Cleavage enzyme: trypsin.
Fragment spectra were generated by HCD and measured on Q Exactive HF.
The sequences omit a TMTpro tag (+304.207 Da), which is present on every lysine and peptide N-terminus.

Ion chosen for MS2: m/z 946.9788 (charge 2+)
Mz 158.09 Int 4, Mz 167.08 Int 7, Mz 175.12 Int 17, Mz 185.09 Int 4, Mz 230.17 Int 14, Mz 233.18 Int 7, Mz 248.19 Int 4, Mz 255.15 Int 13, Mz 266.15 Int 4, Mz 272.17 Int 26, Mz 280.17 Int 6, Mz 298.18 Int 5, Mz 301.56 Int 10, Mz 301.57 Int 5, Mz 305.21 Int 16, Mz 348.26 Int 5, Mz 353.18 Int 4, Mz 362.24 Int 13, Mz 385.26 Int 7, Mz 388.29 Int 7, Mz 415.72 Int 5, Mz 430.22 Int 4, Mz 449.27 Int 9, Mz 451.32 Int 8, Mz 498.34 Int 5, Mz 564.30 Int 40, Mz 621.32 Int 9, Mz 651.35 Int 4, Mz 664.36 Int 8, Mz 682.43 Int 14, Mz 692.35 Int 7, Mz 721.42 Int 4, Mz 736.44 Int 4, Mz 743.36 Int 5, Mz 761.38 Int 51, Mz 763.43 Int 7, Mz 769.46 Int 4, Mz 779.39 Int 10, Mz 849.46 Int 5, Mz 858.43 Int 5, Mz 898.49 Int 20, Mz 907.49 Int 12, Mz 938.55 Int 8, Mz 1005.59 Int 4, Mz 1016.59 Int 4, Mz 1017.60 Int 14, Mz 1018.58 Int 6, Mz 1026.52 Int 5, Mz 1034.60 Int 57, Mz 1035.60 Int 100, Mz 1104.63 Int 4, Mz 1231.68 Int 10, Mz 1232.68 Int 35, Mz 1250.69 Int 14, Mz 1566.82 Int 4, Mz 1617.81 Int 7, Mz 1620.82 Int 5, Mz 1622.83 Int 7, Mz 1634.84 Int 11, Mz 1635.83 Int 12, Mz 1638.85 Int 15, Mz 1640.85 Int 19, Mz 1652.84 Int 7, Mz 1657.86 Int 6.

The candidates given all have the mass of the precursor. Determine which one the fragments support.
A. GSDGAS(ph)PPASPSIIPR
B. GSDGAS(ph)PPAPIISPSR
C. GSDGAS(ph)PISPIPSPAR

Option: A; peptide: GSDGAS(ph)PPASPSIIPR. Matched b and y ions per candidate: 12 for A, 8 for B and 7 for C.

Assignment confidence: 0.99
Peak labels:
175.12 y(1)
272.17 y(2)
385.26 y(3)
498.34 y(4)
682.43 y(6)
769.46 y(7)
1034.60 y(10)
362.24 b(1)
449.27 b(2)
564.30 b(3)
621.32 b(4)
692.35 b(5)
158.09 y(1)-NH3
255.15 y(2)-NH3
1016.59 y(10)-H2O
1231.68 y(13)-H3PO4
761.38 b(6)-H3PO4
858.43 b(7)-H3PO4
1026.52 b(9)-H3PO4
664.36 a(5)
266.15 internal PPA
280.17 internal PSI-H2O
298.18 internal PSI
353.18 internal PPAS
305.21 intact tag